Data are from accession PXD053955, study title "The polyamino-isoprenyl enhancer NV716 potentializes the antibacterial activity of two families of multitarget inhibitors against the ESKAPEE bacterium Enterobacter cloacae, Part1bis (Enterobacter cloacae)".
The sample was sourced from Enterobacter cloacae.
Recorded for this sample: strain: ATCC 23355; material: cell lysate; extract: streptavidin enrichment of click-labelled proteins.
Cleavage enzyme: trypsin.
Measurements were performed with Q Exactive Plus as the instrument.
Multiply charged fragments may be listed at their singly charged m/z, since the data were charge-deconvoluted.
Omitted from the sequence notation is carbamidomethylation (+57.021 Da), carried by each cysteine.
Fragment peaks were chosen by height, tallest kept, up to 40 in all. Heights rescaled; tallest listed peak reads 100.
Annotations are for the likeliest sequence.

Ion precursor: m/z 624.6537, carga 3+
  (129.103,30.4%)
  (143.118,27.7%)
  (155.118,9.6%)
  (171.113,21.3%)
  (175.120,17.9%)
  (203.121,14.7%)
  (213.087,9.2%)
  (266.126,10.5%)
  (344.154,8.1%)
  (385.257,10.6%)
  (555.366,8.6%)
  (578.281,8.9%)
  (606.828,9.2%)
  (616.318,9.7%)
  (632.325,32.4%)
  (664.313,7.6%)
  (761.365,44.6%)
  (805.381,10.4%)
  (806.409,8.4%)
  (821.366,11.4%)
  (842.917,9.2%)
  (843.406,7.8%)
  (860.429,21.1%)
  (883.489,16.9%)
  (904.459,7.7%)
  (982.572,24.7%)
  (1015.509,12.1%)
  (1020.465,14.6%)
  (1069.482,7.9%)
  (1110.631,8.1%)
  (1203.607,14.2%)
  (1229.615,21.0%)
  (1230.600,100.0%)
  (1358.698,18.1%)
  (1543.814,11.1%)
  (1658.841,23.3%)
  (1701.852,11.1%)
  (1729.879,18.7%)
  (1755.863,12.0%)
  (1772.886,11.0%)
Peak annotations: y10 = 1230.60, y6 = 761.37, y5 = 632.33, a2 = 143.12, b2 = 171.11, y7 = 860.43, y11 = 1358.70, y1 = 175.12, y8 = 1020.47, y15-NH3 = 1755.86, y14 = 1701.85, y15 = 1772.89, y3 = 385.26, y14-NH3 2+ = 842.92, int DGK[+43.0058] = 344.15, y7-NH3 = 843.41
Likeliest peptide: VADGK[+43.0058]KPICVESCPLR (65%) or VADGKK[+43.0058]PICVESCPLR (20%)
These differ only in where the modification sits.
Observed mass: 1870.939 Da